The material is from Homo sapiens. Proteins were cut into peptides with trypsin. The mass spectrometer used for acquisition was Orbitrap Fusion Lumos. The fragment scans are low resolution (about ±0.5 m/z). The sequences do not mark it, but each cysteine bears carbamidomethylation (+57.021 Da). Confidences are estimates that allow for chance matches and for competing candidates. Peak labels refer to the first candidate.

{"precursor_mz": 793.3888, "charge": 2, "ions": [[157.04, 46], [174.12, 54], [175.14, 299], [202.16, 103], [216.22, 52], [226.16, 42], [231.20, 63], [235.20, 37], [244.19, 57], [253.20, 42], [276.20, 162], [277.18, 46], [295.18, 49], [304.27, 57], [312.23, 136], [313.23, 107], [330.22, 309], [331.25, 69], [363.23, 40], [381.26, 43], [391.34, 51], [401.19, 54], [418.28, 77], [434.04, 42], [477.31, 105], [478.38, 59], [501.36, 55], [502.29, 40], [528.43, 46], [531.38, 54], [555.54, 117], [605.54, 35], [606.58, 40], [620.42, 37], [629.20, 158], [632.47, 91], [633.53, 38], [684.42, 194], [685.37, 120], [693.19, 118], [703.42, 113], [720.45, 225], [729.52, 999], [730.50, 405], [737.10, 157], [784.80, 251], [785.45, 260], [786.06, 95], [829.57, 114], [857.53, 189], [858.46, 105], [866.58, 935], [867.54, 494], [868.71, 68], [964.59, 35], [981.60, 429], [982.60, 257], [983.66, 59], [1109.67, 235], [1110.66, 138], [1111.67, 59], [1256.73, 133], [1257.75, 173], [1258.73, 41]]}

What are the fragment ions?
y1 (175.14); y2 (304.27); y3 (418.28); y4 (531.38); y5 (632.47); y6 (729.52); y7 (866.58); y7++ (434.04); y8 (981.60); y9 (1109.67); y9++ (555.54); y10 (1256.73); y10++ (629.20); y11++ (693.19); b2 (202.16); b3 (330.22); b4 (477.31); b5 (605.54); b6 (720.45); b7 (857.53); y3-NH3 (401.19); y8-NH3 (964.59); b3-H2O (312.23); b6-NH3 (703.42); a2 (174.12); parent-H2O++ (784.80); y5 M+1 (633.53); y6 M+1 (730.50); b7 M+1 (858.46); y7 M+1 (867.54); y8 M+1 (982.60); y9 M+1 (1110.66)

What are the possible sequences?
1) NSQFKDHPTLNER	0.99

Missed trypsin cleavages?
The sequence shows 1: after K5.

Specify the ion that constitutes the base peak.
m/z 729.52 is assigned as y6, that is, the last 6 residues (PTLNER), charge 1+.

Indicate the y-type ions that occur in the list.
y1, y2, y3, y4, y5, y6, y7, y8, y9, y10 and y11.

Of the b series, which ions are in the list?
b2, b3, b4, b5, b6 and b7.